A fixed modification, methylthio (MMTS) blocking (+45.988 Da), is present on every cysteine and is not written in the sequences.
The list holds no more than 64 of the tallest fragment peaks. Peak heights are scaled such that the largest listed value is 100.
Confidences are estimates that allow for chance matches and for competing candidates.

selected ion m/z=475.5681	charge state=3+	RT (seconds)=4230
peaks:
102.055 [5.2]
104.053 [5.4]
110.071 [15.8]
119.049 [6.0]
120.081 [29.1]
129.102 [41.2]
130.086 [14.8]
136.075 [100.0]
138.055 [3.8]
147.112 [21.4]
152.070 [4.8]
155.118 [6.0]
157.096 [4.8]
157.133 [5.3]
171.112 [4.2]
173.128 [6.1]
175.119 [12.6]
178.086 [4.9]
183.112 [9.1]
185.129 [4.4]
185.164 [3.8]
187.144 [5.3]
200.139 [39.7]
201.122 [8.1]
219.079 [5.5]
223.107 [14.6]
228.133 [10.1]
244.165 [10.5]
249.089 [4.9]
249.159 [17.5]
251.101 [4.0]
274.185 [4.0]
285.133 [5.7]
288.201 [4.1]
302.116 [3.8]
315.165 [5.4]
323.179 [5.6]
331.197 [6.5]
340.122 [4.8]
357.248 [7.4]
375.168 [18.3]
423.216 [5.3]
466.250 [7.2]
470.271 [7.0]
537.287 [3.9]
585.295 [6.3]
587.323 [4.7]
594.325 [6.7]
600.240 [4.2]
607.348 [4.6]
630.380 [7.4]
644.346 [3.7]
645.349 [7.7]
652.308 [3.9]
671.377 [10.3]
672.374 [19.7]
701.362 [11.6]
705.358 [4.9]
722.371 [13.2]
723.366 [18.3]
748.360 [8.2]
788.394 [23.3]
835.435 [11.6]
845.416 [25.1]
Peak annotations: immonium Y (136.075) | y1-18 (129.102) | immonium F (120.081) | y7 (845.416) | y1 (147.112) | immonium H (110.071) | y1-17 (130.086) | y6 (748.360) | y4 (470.271) | y5 (585.295) | immonium M (104.053) | y7^2+ (423.216) | a2 (157.133) | internal DSH (340.122) | b2 (185.129) | internal PYDSH (600.240)
Proposed peptide: IAM[+15.9949]TFPYDSHVK
Match probability: 0.99
Mods: oxidation on M3; Precursor mass error: +1.3 ppm; Bond coverage: 6 of 11; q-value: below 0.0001; Organism: Saccharomyces cerevisiae; Neutral mass: 1423.682 Da; Residues the ladder does not order: I1-A2, M3-F5, S9-V11

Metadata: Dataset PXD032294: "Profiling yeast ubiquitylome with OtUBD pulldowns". This one is from Saccharomyces cerevisiae. Conditions of this sample: material: whole cell lysate, affinity pulldown eluate; medium: YPD; time: mid-exponential phase. The protease used was trypsin. MS/MS acquired on Q Exactive.